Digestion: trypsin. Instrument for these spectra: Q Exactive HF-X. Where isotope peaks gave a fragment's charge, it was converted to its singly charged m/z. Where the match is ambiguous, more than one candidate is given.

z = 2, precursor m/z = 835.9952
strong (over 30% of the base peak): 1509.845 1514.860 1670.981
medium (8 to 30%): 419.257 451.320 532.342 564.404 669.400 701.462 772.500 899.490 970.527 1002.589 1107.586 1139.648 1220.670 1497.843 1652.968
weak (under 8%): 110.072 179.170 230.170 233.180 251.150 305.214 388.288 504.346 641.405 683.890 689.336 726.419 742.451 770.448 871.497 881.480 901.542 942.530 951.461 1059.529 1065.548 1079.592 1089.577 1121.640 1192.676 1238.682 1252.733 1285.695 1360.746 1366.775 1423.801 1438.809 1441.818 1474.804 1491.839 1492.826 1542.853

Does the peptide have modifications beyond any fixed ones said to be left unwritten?
Yes, list a TMTpro tag on the N-terminus and a TMTpro tag on K9.

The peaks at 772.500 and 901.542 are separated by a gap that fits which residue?
The difference is 129.042, which corresponds to glutamate (E), residue mass 129.043.

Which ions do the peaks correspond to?
451.32 -> y1 +K[TMTpro], 564.40 -> y2 +L, 701.46 -> y3 +H, 772.50 -> y4 +A, 901.54 -> y5 +E, 1002.59 -> y6 +T, 1139.65 -> y7 +H, 1252.73 -> y8 +L, 419.26 -> b1 +[TMTpro]-N, 532.34 -> b2 +L, 669.40 -> b3 +H, 770.45 -> b4 +T, 899.49 -> b5 +E, 970.53 -> b6 +A, 1107.59 -> b7 +H, 1220.67 -> b8 +L, 1121.64 -> y7-18, 881.48 -> b5-18, 1089.58 -> b7-18, 504.35 -> a2, 641.41 -> a3, 742.45 -> a4, 871.50 -> a5, 942.53 -> a6, 1079.59 -> a7, 1192.68 -> a8, 1670.98 -> p, 110.07 -> immonium H, 305.21 -> cleaved tag

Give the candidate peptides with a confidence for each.
[TMTpro]-NLHTEAHLK[TMTpro] (prob. 0.99)

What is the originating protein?
Titin (TTN, A0A9F5I8Y1), residues 10941 to 10949.